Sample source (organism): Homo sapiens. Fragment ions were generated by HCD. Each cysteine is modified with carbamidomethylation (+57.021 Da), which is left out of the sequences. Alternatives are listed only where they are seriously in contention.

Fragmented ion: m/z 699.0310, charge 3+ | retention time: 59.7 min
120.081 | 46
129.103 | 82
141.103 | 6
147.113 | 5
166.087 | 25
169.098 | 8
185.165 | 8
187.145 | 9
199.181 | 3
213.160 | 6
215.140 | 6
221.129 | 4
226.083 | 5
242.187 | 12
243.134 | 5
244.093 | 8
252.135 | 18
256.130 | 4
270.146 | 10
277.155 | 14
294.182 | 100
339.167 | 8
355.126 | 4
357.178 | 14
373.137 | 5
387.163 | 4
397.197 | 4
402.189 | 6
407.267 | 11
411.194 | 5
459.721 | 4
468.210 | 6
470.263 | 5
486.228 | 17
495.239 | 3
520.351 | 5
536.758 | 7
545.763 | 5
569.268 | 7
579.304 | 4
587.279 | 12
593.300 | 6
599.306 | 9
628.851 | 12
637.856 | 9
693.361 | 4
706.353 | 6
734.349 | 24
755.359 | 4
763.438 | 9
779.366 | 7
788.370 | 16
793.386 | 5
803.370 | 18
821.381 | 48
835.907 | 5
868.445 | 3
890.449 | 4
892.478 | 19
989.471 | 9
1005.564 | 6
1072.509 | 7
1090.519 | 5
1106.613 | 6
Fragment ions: 166.087: y1 +F, 294.182: y2 +K, 407.267: y3 +I, 520.351: y4 +L, 763.438: y6 +NE, 892.478: y7 +E, 1005.564: y8 +I, 1106.613: y9 +T, 637.856: y11^2 +PA, 387.163: b3 +DRD, 486.228: b4 +V, 587.279: b5 +T, 734.349: b6 +F, 821.381: b7 +S, 411.194: b7^2, 459.721: b8^2 +P, 989.471: b9 +A, 495.239: b9^2, 1090.519: b10 +T, 545.763: b10^2, 788.370: b14^2, 277.155: y2-NH3, 628.851: y11-H2O^2, 569.268: b5-H2O, 803.370: b7-H2O, 402.189: b7-H2O^2, 1072.509: b10-H2O, 536.758: b10-H2O^2, 593.300: b11-H2O^2, 779.366: b14-H2O^2, 835.907: b15-H2O^2, 706.353: a6, 793.386: a7, 693.361: precursor-NH3^3, 141.103: PA-CO internal, 169.098: PA internal, 187.145: TI-CO internal, 215.140: TI internal, 226.083: EN-H2O internal, 242.187: IK internal, 243.134: IE internal, 244.093: EN internal, 252.135: PAT-H2O internal, 256.130: SPA internal, 270.146: PAT internal, 339.167: IEN-H2O internal, 355.126: ENE-H2O internal, 357.178: IEN internal, 373.137: ENE internal, 470.263: NELI internal, 120.081: Imm-F
Potential peptides:
  DRDVTFSPATIENELIKF, probability 0.99
Elemental formula: C94H147N23O31
Monoisotopic mass: 2094.0633 Da
Explained intensity: 81%
Cleavages seen: 14 of 17
Protein match: Mesencephalic astrocyte-derived neurotrophic factor (MANF, P55145)
Residues: 46-63
Organism: Homo sapiens
Precursor neutral mass: 2094.071 Da
Order not fixed by the main ion series: D1-D3, N13-E14